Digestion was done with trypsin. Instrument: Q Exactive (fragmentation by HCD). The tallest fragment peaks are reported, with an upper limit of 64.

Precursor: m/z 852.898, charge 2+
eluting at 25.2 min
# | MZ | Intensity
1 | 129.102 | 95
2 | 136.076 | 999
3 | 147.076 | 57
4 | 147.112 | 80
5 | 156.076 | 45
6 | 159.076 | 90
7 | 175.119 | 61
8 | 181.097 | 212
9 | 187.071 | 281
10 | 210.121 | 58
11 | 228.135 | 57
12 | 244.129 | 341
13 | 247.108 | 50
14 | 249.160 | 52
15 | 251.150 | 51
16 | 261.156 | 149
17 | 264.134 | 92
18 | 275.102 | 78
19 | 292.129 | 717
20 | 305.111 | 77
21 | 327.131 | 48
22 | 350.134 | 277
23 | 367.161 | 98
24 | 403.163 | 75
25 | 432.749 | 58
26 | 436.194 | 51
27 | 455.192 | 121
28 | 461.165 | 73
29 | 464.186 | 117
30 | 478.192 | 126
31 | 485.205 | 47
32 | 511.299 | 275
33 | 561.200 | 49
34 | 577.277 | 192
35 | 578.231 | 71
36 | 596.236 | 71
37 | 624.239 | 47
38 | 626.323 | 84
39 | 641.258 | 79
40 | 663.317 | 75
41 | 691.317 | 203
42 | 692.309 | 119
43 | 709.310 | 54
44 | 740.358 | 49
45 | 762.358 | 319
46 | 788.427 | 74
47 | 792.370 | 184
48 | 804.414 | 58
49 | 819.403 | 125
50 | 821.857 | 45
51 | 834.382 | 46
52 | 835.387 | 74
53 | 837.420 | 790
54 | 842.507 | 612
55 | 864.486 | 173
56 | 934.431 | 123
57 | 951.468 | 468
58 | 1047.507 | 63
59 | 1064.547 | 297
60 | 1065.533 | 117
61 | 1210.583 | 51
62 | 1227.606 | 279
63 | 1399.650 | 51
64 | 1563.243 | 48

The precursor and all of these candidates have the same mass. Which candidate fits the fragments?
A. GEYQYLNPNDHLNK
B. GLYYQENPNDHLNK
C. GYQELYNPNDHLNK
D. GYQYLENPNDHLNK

Option: A; peptide: GEYQYLNPNDHLNK.

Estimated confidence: fairly confident
Fragment annotation:
136.076 Y immonium
837.420 y7
292.129 int. YQ
951.468 y8
244.129 y2-NH3
1064.547 y9
187.071 b2
1227.606 y10
350.134 b3
511.299 y4
691.317 int. PNDHLN
261.156 y2
478.192 b4
819.403 y7-H2O
934.431 y8-NH3
455.192 int. YQY
464.186 int. PNDH
129.102 y1-H2O
264.134 int. YQ-CO
159.076 a2
626.323 y5
147.112 y1
641.258 b5
461.165 b4-NH3
1047.507 y9-NH3
228.135 int. LN
1210.583 y10-NH3
251.150 int. HL
740.358 y6
327.131 int. PND